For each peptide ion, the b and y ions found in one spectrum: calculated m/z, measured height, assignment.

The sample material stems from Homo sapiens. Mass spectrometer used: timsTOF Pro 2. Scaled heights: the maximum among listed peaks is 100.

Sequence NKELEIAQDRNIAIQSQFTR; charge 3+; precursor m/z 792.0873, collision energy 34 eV
```
  (243.15,39%) (b(2))
  (372.19,98%) (b(3))
  (475.76,77%) (y(8)(2+))
  (485.27,65%) (b(4))
  (551.29,89%) (y(4))
  (614.31,39%) (b(5))
  (638.33,34%) (y(5))
  (656.34,7%) (b(11)(2+))
  (667.37,58%) (y(11)(2+))
  (712.88,53%) (b(12)(2+))
  (727.40,28%) (b(6))
  (766.38,16%) (y(6))
  (788.91,66%) (y(13)(2+))
  (879.47,78%) (y(7))
  (880.97,54%) (y(15)(2+))
  (945.50,59%) (y(16)(2+))
  (950.51,40%) (y(8))
  (1002.04,62%) (y(17)(2+))
  (1041.52,74%) (b(9))
  (1066.56,100%) (y(18)(2+))
```

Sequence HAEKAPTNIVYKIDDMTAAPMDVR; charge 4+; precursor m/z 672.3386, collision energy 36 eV
```
  (274.19,35%) (y(2))
  (309.16,68%) (y(5)(2+))
  (389.21,31%) (y(3))
  (425.21,54%) (b(8)(2+))
  (466.24,25%) (b(4))
  (481.76,38%) (b(9)(2+))
  (520.25,27%) (y(4))
  (531.29,40%) (b(10)(2+))
  (537.28,48%) (b(5))
  (612.82,32%) (b(11)(2+))
  (617.31,80%) (y(5))
  (634.33,66%) (b(6))
  (676.87,23%) (b(12)(2+))
  (688.34,100%) (y(6))
  (733.41,41%) (b(13)(2+))
  (735.38,28%) (b(7))
  (759.38,39%) (y(7))
  (848.44,36%) (b(15)(2+))
  (849.42,11%) (b(8))
  (860.43,22%) (y(8))
  (913.96,33%) (b(16)(2+))
  (962.51,41%) (b(9))
  (964.48,40%) (b(17)(2+))
  (991.47,31%) (y(9))
  (1000.00,51%) (b(18)(2+))
  (1035.52,68%) (b(19)(2+))
  (1061.57,20%) (b(10))
  (1075.53,32%) (y(19)(2+))
  (1106.50,35%) (y(10))
  (1221.52,52%) (y(11))
  (1224.64,43%) (b(11))
  (1334.61,7%) (y(12))
```

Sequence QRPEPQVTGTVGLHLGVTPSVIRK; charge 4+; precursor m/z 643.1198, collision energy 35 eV
```
  (285.17,35%) (b(2))
  (304.66,52%) (b(5)(2+))
  (416.30,56%) (y(3))
  (418.22,82%) (b(7)(2+))
  (468.75,52%) (b(8)(2+))
  (511.26,59%) (b(4))
  (515.37,40%) (y(4))
  (602.40,52%) (y(5))
  (603.87,38%) (y(11)(2+))
  (608.32,92%) (b(5))
  (625.83,40%) (b(12)(2+))
  (682.37,36%) (b(13)(2+))
  (688.92,69%) (y(13)(2+))
  (699.45,23%) (y(6))
  (736.37,100%) (b(6))
  (738.46,51%) (y(14)(2+))
  (750.90,50%) (b(14)(2+))
  (800.50,40%) (y(7))
  (807.44,27%) (b(15)(2+))
  (817.49,51%) (y(16)(2+))
  (835.44,25%) (b(7))
  (868.01,95%) (y(17)(2+))
  (885.49,39%) (b(17)(2+))
  (899.57,31%) (y(8))
  (917.55,76%) (y(18)(2+))
  (936.49,58%) (b(8))
  (956.59,50%) (y(9))
  (993.51,38%) (b(9))
  (1069.67,56%) (y(10))
  (1094.56,34%) (b(10))
  (1206.73,53%) (y(11))
```

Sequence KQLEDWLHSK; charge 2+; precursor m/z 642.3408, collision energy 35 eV
```
  (234.14,66%) (y(2))
  (370.24,61%) (b(3))
  (371.20,12%) (y(3))
  (484.29,43%) (y(4))
  (499.29,100%) (b(4))
  (614.31,42%) (b(5))
  (670.37,48%) (y(5))
  (785.39,93%) (y(6))
  (800.39,39%) (b(6))
  (913.48,48%) (b(7))
  (914.44,44%) (y(7))
  (1027.52,76%) (y(8))
  (1050.54,37%) (b(8))
  (1137.57,23%) (b(9))
  (1155.58,20%) (y(9))
```